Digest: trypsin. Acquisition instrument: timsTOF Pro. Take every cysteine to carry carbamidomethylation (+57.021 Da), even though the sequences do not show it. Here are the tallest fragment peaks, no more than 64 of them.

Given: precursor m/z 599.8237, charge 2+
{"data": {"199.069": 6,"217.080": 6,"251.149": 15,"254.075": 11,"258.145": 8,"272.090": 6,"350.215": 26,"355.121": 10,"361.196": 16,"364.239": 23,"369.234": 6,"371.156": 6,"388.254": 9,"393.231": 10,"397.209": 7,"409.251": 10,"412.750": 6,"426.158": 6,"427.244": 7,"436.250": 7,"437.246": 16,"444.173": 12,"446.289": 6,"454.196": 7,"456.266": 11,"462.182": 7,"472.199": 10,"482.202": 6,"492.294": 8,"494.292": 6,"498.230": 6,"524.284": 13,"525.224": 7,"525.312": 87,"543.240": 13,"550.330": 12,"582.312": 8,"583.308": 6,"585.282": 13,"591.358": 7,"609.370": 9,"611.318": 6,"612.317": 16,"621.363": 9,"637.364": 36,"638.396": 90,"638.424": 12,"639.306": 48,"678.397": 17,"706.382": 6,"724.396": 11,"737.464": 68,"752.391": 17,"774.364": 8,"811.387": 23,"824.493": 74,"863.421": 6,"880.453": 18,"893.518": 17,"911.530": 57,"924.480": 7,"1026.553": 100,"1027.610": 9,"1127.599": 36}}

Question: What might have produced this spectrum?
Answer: ATDSSVLHIQK - firm

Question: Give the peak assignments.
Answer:
- internal TD-H2O, 199.069
- internal TD, 217.080
- internal LH, 251.149
- y_2-NH3, 258.145
- internal VLH, 350.215
- y_6(2+), 369.234
- y_3, 388.254
- y_7(2+), 412.750
- internal SVLH, 437.246
- b_5-H2O, 444.173
- y_8(2+), 456.266
- b_5, 462.182
- internal LHIQ, 492.294
- y_4, 525.312
- b_6-H2O, 543.240
- y_5-NH3, 621.363
- y_5, 638.396
- y_6, 737.464
- b_8, 811.387
- y_7, 824.493
- y_8-H2O, 893.518
- y_8, 911.530
- b_9, 924.480
- y_9, 1026.553
- y_10, 1127.599

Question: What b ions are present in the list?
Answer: b5, b8 and b9.

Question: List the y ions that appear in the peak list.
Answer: y3, y4, y5, y6, y7, y8, y9 and y10.